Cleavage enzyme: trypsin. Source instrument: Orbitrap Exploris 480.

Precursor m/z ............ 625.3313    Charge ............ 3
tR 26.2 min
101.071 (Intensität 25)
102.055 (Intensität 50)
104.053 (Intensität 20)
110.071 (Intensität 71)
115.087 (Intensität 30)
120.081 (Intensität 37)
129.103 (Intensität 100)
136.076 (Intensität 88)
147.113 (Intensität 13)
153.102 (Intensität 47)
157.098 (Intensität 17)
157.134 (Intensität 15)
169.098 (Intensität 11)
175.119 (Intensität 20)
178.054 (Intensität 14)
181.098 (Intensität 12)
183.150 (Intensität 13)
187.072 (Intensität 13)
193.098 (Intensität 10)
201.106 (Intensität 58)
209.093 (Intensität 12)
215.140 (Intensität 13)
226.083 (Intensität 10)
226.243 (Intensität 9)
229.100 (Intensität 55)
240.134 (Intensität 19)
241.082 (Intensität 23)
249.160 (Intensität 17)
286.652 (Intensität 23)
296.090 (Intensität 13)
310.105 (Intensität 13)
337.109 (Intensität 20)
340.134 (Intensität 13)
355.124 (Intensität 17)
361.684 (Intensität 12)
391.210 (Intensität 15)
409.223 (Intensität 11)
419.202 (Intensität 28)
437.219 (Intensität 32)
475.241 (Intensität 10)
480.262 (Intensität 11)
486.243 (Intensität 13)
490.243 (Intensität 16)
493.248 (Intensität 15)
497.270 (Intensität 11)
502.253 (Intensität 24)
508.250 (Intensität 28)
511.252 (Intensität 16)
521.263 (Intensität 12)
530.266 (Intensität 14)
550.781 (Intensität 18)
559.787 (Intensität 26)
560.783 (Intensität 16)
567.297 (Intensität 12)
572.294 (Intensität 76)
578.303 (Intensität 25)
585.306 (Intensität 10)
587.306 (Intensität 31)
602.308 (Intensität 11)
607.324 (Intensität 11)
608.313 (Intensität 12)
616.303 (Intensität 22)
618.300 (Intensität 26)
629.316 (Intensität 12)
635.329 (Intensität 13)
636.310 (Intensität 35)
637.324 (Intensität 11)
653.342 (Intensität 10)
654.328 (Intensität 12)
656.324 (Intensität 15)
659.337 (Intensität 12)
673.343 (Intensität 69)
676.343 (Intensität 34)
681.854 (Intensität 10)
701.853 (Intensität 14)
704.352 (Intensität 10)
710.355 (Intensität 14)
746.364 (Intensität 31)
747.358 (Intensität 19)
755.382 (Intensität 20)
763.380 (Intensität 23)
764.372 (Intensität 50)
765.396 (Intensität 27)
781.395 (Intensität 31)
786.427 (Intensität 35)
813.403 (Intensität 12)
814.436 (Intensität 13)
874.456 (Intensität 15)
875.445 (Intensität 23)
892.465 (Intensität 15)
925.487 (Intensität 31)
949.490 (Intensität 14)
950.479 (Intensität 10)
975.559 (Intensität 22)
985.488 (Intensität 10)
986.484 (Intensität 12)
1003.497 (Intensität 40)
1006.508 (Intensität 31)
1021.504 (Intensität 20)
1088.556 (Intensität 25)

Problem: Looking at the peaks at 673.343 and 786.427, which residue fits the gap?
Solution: The spacing of 113.084 matches leucine or isoleucine (L/I), whose residue mass is 113.084.

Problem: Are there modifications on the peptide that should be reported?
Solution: No, none.

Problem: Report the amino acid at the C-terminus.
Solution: That is arginine (R).

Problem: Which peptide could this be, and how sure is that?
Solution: KHFAGDVLGYITPWNR
Reliability: 99%

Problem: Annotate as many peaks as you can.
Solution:
y1 175.119
y3 475.241
y4 572.294
y4++ 286.652
y5 673.343
y6 786.427
y7 949.490
y8 1006.508
b6 656.324
b7 755.382
b9 925.487
b10 1088.556
Imm-H 110.071
Imm-F 120.081
Imm-Y 136.076

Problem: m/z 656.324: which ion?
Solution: For m/z 656.324, the assignment is b6: the first 6 residues (KHFAGD), charge 1+.

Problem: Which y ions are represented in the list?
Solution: y1, y3, y4, y5, y6, y7 and y8.